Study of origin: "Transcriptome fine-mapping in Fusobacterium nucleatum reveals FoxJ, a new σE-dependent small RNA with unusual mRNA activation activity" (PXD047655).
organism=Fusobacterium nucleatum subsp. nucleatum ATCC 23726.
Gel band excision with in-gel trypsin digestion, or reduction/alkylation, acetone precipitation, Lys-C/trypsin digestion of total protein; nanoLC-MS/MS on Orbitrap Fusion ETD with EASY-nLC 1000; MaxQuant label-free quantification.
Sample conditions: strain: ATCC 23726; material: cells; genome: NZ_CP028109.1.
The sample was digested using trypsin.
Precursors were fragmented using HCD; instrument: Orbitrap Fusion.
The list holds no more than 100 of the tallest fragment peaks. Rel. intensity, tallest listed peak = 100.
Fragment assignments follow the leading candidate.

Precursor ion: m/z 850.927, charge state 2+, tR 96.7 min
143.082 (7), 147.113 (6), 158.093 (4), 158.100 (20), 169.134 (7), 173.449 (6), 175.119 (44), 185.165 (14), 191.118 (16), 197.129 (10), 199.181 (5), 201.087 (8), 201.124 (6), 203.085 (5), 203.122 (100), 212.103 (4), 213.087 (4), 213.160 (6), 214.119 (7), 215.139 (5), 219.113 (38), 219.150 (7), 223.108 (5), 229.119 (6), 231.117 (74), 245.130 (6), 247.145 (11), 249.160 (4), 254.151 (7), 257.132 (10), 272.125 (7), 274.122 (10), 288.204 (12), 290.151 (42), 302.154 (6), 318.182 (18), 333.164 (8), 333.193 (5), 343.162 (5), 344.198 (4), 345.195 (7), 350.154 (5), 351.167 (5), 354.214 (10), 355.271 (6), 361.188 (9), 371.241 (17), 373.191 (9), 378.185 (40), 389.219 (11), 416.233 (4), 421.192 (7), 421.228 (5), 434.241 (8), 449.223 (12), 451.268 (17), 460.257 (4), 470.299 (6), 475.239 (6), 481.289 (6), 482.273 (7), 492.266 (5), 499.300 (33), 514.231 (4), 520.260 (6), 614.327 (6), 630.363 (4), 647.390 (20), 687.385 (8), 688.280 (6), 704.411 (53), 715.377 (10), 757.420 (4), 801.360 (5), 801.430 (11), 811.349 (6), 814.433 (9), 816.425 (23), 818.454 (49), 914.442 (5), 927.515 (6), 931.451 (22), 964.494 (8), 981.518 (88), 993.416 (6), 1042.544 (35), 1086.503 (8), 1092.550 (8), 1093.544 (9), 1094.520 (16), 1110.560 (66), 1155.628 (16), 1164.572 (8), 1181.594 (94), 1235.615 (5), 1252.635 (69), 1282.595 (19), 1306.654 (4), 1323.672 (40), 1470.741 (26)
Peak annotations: {"143.082": "internal-AA", "158.093": "y1-NH3", "169.134": "internal-PV-CO", "175.119": "y1", "191.118": "internal-FA-CO", "197.129": "internal-PV", "201.087": "internal-AE", "203.122": "a2", "214.119": "internal-AAA", "219.113": "internal-FA", "219.150": "internal-VF-CO", "231.117": "b2", "247.145": "internal-VF", "254.151": "internal-GPV", "272.125": "internal-AAE", "288.204": "y2", "290.151": "internal-FAA", "318.182": "internal-VFA", "343.162": "internal-AAAE", "361.188": "internal-FAAA", "378.185": "b3", "389.219": "internal-VFAA", "421.228": "a4", "434.241": "y3-NH3", "449.223": "b4", "451.268": "y3", "492.266": "a5", "520.260": "b5", "630.363": "y5-NH3", "647.390": "y5", "687.385": "y6-NH3", "704.411": "y6", "801.430": "y7-NH3", "818.454": "y7", "964.494": "y8-NH3", "981.518": "y8", "1092.550": "y9-H2O", "1093.544": "y9-H2O M+1", "1110.560": "y9", "1164.572": "y10-NH3", "1181.594": "y10", "1235.615": "y11-NH3", "1252.635": "y11", "1306.654": "y12-NH3", "1323.672": "y12", "1470.741": "y13"}
Candidate: MVFAAAEYNGPVYLR, almost certain, 99%
Modifications: none | Chemical formula: C79H117N19O21S | Calculated mass: 1699.8392 Da | Intensity explained: 70% | Backbone bonds with an ion: 12 of 14 | Protein match: Transketolase, pyridine binding domain protein (tkt2, D5RFZ1) | Precursor neutral mass: 1699.839 Da | Residues the ladder does not order: M1-V2, P11-V12
Looks chimeric with: KLIDGETGIDLITSYDTTDQPVR [z=3] - b3 355.271, y3 371.241, b4 470.299, y4 499.300, y5 614.327, y6 715.377, b8 814.433, y7 816.425, b9 927.515, y8 931.451, b10 1042.544, y9 1094.520, b11 1155.628, y11 1282.595